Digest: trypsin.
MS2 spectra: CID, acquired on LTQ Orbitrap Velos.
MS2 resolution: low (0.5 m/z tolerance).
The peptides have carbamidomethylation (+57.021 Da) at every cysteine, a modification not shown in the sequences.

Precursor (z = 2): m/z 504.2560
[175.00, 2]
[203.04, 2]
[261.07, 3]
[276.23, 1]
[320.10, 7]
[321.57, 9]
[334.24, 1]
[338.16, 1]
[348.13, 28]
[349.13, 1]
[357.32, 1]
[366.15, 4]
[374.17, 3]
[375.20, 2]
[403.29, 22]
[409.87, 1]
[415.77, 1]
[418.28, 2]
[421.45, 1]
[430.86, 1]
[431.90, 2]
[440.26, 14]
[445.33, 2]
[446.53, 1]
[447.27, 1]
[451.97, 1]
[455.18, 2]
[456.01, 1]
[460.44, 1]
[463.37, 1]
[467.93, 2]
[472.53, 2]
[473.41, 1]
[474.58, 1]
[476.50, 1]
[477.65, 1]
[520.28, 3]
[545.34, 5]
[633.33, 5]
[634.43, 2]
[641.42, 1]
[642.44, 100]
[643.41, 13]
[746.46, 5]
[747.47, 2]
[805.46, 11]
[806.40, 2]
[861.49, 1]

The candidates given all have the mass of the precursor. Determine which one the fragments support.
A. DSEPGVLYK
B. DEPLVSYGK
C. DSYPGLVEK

C.

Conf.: 99%
Assignments: y6²⁺ 321.57, b3-H2O 348.13, b3 366.15, y3 375.20, y7²⁺ 403.29, b5 520.28, y5 545.34, b6 633.33, b6 13C 634.43, y6 642.44, y6 13C 643.41, y7 805.46, y7 13C 806.40